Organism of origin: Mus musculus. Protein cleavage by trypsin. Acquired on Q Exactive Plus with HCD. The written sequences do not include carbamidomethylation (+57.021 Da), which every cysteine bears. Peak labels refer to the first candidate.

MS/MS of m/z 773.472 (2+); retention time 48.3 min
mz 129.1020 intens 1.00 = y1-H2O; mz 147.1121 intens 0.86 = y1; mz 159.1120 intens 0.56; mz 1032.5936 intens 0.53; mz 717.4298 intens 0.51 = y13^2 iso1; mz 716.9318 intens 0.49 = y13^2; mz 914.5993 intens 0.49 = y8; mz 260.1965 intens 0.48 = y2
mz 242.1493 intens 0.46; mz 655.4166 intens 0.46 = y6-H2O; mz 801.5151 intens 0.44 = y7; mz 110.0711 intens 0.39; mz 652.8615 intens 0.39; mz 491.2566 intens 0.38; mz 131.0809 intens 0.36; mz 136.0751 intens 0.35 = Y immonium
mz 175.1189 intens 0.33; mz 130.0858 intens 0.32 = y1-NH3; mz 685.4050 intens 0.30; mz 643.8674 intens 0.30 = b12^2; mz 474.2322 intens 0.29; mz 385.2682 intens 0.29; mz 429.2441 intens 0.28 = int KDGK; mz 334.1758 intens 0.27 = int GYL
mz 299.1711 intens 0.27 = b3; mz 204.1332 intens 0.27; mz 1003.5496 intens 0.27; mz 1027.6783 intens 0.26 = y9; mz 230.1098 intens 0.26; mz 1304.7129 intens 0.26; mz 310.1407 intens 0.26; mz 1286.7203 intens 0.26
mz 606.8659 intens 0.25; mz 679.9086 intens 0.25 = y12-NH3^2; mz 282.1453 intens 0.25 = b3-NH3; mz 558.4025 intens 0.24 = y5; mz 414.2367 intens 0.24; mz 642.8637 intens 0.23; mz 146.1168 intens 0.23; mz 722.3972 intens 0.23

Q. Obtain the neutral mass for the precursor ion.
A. Neutral mass: 1544.929 Da; formula: (m/z − 1.00728) × 2.

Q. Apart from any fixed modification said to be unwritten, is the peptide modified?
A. Modifications to report: none.

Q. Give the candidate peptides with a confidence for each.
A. IGQGYLIKDGKLIK, probability 99%

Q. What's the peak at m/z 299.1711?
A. Assignment for m/z 299.1711: b3, i.e. the first 3 residues (IGQ), charge 1+.

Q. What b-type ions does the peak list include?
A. b3 and b12.

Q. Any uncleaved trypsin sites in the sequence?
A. The missed-cleavage count is 2, with no cut after K8 and K11.